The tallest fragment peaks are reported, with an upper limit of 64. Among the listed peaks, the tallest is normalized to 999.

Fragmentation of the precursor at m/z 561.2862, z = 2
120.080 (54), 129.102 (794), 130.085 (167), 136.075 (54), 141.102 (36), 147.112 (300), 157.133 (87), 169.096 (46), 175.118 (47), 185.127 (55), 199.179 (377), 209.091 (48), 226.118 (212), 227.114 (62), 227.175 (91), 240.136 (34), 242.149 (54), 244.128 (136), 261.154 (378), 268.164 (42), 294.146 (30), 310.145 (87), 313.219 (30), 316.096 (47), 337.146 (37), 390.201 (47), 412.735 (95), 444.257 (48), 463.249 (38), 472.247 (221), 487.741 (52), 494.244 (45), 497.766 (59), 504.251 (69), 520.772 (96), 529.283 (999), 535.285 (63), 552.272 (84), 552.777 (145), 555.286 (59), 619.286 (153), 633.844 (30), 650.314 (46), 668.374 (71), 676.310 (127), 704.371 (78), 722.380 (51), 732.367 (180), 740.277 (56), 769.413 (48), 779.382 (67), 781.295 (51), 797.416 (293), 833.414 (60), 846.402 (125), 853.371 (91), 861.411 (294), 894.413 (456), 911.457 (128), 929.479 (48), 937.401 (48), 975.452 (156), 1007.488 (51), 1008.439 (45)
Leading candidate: SRLDM(+15.99)LENK (confident)
PTMs: oxidation on M5
Monoisotopic mass: 1120.5547 Da
Precursor mass error: +2.8 ppm
Explained intensity: 59%
Backbone bonds with an ion: 5 of 8
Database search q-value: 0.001
From protein: Ubiquitin carboxyl-terminal hydrolase 47 (CELE_T05H10.1, Q22240)
Residues: 1243-1251
Taxon: Caenorhabditis elegans
Observed mass: 1120.558 Da
Order not fixed by the main ion series: S1-D4
Ion assignments:
147.11 → y1
261.15 → y2
650.31 → y5
472.25 → b4
619.29 → b5
310.15 → b5++
732.37 → b6
861.41 → b7
975.45 → b8
129.10 → y1-H2O
130.09 → y1-NH3
244.13 → y2-NH3
227.11 → b2-NH3
555.29 → b5-CH4SO
668.37 → b6-CH4SO
797.42 → b7-CH4SO
911.46 → b8-CH4SO
444.26 → a4
704.37 → a6
833.41 → a7
529.28 → parent-CH4SO++
552.27 → parent-H2O++

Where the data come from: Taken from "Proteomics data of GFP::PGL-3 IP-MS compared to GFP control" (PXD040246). Biological source: Caenorhabditis elegans. Conditions of this sample: material: embryos; treatment: heat stress (26 °C); extract: GFP-Trap immunoprecipitation. Proteins were digested with trypsin. Instrument: Orbitrap Exploris 480 (fragmentation by HCD).